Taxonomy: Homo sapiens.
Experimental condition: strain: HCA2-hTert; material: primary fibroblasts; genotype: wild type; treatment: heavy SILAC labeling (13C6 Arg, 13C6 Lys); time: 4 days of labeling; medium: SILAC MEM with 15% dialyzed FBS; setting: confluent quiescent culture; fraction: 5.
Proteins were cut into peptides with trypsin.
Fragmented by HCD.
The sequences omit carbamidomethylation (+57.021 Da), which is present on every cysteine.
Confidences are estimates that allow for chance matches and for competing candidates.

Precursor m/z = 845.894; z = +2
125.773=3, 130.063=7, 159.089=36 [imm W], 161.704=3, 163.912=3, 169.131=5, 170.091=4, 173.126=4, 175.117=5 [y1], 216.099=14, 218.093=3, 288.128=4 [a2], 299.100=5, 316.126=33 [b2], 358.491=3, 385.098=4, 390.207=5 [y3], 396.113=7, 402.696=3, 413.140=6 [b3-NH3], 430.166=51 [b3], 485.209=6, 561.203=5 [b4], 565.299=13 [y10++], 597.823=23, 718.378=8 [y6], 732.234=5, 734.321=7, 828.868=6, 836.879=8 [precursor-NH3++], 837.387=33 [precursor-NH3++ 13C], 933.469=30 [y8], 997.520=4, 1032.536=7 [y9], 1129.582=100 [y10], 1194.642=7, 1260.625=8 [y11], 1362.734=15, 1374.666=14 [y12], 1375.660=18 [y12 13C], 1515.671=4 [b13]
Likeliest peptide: WENMPVSQSLQTNR as its M+1 isotope
Match confidence: 0.90
Formula: C71H112N22O24S | Share of listed intensity explained: 73% | Backbone bonds with an ion: 8 of 13 | Protein: Vacuolar protein-sorting-associated protein 36 (VPS36, Q86VN1) | Protein positions: 131-144 | Species: Homo sapiens | Neutral mass: 1689.773 Da (M+1 peak) | Order not shown by the fragments: W1-E2, S7-Q8, S9-Q11, T12-N13